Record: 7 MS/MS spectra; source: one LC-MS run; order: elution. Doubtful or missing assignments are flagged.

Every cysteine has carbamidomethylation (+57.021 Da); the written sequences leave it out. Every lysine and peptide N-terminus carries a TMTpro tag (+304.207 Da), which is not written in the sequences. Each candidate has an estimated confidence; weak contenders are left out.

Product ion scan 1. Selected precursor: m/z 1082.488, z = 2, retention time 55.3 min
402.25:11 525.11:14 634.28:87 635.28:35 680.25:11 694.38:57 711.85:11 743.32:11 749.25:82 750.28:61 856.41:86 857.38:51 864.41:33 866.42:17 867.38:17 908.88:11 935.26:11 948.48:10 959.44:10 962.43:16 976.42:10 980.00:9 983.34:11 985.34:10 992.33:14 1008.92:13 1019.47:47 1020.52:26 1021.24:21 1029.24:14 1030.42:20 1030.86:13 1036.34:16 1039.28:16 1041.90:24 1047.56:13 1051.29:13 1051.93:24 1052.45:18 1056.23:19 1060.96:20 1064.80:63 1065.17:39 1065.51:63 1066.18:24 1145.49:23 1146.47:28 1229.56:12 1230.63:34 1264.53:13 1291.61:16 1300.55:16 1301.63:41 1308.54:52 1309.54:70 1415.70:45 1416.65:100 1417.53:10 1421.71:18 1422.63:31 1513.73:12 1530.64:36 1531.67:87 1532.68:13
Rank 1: GYSEDYPIADN[+0.9840]GSEEGR (0.99)
Formula: C85[13C]7H135N21[15N]2O37; Share of listed intensity explained: 36%; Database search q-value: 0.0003; Precursor neutral mass: 2162.961 Da
Fragment ions: 634.28: y6, 635.28: y6 13C, 749.25: y7, 856.41: b5, 857.38: b5 13C, 864.41: y8, 935.26: y9, 1019.47: b6, 1020.52: b6 13C, 1030.42: y10-H2O, 1145.49: y11, 1229.56: b8, 1300.55: b9, 1308.54: y12, 1415.70: b10, 1513.73: b11-NH3, 1530.64: b11

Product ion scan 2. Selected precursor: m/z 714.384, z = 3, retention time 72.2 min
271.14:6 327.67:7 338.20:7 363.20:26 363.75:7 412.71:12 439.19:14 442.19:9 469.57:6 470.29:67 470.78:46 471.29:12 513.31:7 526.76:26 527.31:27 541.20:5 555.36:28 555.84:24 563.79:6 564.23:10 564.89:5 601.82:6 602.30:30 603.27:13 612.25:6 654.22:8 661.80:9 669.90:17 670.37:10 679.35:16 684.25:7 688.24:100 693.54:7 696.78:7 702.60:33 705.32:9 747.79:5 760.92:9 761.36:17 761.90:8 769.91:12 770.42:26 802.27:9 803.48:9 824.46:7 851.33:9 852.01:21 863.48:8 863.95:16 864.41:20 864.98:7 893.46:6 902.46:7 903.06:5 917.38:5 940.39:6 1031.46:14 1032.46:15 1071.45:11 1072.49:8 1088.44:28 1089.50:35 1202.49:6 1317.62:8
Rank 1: HVLAVDLGNDTVYTYR selected as M+1 (0.80); or HVLAVDLGN[+0.9840]DTVYTYR (0.20)
Either deamidation, or the instrument picked a heavier isotope.
Precursor neutral mass: 2140.130 Da (M+1 peak)
Fragment ions, assuming the first: 271.14: b2++, 327.67: b3++, 338.20: y2, 363.20: b4++, 412.71: b5++, 439.19: y3, 442.19: b1, 470.29: b6++, 513.31: a2, 527.31: b7++, 541.20: b2, 555.36: b8++, 602.30: y4, 603.27: y4 13C, 612.25: b9++, 654.22: b3, 669.90: b10++, 684.25: y5-NH3, 760.92: b12-H2O++, 770.42: b12++, 802.27: y6, 824.46: b5, 851.33: b13++, 917.38: y7, 1031.46: y8, 1071.45: y9-NH3, 1072.49: y9-NH3 13C, 1088.44: y9

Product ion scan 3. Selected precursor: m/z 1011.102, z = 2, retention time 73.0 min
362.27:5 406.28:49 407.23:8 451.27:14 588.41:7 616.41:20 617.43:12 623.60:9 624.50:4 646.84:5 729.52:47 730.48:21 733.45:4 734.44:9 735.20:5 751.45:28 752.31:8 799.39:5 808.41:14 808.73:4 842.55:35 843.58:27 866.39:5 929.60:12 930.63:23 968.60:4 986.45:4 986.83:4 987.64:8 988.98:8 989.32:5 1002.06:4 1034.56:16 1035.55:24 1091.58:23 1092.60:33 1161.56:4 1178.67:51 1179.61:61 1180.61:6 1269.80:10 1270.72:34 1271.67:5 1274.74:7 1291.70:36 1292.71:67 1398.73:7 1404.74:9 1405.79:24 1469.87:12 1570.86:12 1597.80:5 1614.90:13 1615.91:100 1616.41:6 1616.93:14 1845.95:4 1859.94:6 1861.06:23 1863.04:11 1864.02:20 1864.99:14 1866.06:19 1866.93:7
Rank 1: TPLIISGPADQATK selected as M+1 (0.95)
Formula: C78[13C]14H156N18[15N]4O27; Share of listed intensity explained: 42%; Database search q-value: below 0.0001; Precursor neutral mass: 2020.189 Da (M+1 peak)
Fragment ions: 406.28: b1, 407.23: b1 13C, 451.27: y1, 588.41: a3, 616.41: b3, 646.84: y10++, 729.52: b4, 730.48: b4 13C, 733.45: y4-H2O, 734.44: y4-NH3, 751.45: y4, 752.31: y4 13C, 808.41: y13++, 842.55: b5, 866.39: y5, 929.60: b6, 968.60: b7-H2O, 1034.56: y7, 1091.58: y8, 1161.56: y9-NH3, 1178.67: y9, 1269.80: b10, 1274.74: y10-NH3, 1291.70: y10, 1404.74: y11, 1597.80: y13-NH3, 1614.90: y13

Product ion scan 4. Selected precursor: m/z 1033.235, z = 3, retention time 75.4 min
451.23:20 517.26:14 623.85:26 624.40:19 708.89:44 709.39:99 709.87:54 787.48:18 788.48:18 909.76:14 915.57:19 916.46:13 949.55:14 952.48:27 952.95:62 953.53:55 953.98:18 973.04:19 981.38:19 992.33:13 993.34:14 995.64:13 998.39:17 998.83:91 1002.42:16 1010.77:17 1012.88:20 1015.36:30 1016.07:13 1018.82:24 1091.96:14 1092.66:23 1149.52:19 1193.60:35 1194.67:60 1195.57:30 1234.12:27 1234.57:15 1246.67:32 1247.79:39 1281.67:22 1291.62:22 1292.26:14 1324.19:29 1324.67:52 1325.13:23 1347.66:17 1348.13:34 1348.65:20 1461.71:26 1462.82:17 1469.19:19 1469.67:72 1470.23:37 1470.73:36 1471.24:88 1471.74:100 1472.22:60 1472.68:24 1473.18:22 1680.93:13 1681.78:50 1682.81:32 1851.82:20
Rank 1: VIN[+0.9840]GVQYDSPTSDGLPVTGIGRDK (0.45); or VINGVQYDSPTSDGLPVTGIGRDK selected as M+1 (0.40); or VINGVQ[+0.9840]YDSPTSDGLPVTGIGRDK (0.05)
Either deamidation, or the instrument picked a heavier isotope.
Precursor neutral mass: 3096.683 Da
Fragment ions, assuming the first: 451.23: y1, 517.26: b2, 623.85: y9++, 708.89: y11++, 949.55: y6, 952.95: y16++, 1091.96: y18++, 1149.52: y8, 1194.67: b8, 1195.57: b8 13C, 1234.12: y21++, 1246.67: y9, 1281.67: b9, 1291.62: y22++, 1324.67: b23++, 1348.13: y23++, 1461.71: b11-H2O, 1462.82: b11-H2O 13C, 1681.78: b13, 1682.81: b13 13C, 1851.82: b15

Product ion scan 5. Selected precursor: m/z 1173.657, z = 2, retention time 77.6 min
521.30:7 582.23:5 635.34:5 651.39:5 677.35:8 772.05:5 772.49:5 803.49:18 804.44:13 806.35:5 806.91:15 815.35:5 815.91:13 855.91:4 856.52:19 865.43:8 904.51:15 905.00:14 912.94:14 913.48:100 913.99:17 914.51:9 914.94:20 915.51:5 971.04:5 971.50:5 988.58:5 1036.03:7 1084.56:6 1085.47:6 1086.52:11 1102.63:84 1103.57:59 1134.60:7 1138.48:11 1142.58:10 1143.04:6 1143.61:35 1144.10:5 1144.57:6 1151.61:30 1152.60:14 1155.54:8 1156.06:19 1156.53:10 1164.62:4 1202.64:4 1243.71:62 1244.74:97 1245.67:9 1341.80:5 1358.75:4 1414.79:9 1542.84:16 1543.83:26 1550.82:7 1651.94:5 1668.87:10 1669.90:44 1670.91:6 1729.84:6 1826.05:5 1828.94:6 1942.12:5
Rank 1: TDRPVN[+0.9840]DVVIESVVIETR (0.90)
Formula: C95[13C]7H173N25[15N]2O35; Share of listed intensity explained: 44%; Precursor neutral mass: 2345.299 Da
Fragment ions: 521.30: b2, 651.39: b9++, 677.35: b3, 772.49: b11++, 803.49: y7, 815.91: b12++, 856.52: b5-NH3, 865.43: b13++, 904.51: y16-H2O++, 913.48: y16++, 914.94: b14++, 971.04: y17++, 971.50: b6-NH3, 988.58: b6, 1036.03: b16++, 1086.52: b7-NH3, 1164.62: prec-H2O++, 1202.64: b8, 1243.71: y11, 1341.80: y12-NH3, 1358.75: y12, 1414.79: b10, 1543.83: b11, 1651.94: y15-H2O, 1669.90: y15, 1670.91: y15 13C, 1729.84: b13, 1826.05: y16, 1828.94: b14, 1942.12: b15

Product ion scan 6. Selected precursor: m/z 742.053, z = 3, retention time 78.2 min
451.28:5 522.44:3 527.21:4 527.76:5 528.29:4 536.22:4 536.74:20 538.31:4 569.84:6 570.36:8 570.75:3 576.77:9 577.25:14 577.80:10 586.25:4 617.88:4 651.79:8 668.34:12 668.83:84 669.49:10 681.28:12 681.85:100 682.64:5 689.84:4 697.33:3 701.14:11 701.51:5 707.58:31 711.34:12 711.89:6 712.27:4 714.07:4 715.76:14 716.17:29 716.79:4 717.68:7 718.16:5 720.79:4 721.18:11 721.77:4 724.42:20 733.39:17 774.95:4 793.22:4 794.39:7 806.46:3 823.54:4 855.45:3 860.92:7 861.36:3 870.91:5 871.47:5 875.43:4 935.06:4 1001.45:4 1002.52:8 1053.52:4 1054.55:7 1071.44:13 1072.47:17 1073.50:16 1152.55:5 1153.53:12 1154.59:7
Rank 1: WSQSPYVPVSSYTVYR selected as M+1 (0.80)
Precursor neutral mass: 2223.137 Da (M+1 peak)
Fragment ions: 536.74: y9++, 538.31: y4, 576.77: y10-H2O++ or b7++, 701.14: y5, 716.17: y12++, 823.54: y14++, 875.43: y7, 1053.52: b6, 1071.44: y9, 1152.55: b7, 1153.53: y10-NH3, 1154.59: y10-NH3 13C

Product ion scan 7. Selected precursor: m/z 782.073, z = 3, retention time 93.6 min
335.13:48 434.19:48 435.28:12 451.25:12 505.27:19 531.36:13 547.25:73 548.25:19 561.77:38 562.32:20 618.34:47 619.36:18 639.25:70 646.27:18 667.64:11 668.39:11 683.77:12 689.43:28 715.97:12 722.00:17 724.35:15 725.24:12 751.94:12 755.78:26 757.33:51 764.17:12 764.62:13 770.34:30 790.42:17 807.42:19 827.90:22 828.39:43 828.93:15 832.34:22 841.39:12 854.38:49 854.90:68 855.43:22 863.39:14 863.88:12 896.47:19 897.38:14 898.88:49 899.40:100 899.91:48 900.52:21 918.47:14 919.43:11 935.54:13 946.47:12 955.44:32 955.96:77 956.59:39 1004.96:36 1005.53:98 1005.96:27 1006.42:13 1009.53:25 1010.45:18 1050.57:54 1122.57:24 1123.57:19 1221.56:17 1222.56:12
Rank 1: IEDYALIGDMQTAALVCR selected as M+1 (0.99)
Formula: C95[13C]7H168N24[15N]2O32S2; Share of listed intensity explained: 46%; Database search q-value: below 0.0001; Precursor neutral mass: 2343.197 Da (M+1 peak)
Fragment ions: 335.13: y2, 434.19: y3, 435.28: y3 13C, 547.25: y4, 548.25: y4 13C, 618.34: y5, 619.36: y5 13C, 689.43: y6, 724.35: y13++, 790.42: y7, 807.42: b4-H2O, 828.39: b12++, 841.39: y15++, 854.38: b13-H2O++, 863.39: b13++, 896.47: b5, 898.88: y16++ or b14++, 918.47: y8, 946.47: b15-H2O++, 955.96: b15++, 1005.53: b16++, 1009.53: b6, 1010.45: b6 13C, 1122.57: b7, 1123.57: b7 13C, 1221.56: y11, 1222.56: y11 13C

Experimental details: This one is from Streptomyces formicae. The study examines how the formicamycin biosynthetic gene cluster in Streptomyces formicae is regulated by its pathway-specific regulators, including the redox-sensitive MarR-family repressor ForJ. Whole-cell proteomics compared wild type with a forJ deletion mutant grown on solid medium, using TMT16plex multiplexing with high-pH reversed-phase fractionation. The sample: material: whole-cell biomass; medium: SFM agar; time: 5 days growth. Cleavage enzyme: trypsin. Instrument and fragmentation method: Orbitrap Eclipse, CID. Fragment m/z values are accurate only to about 0.5.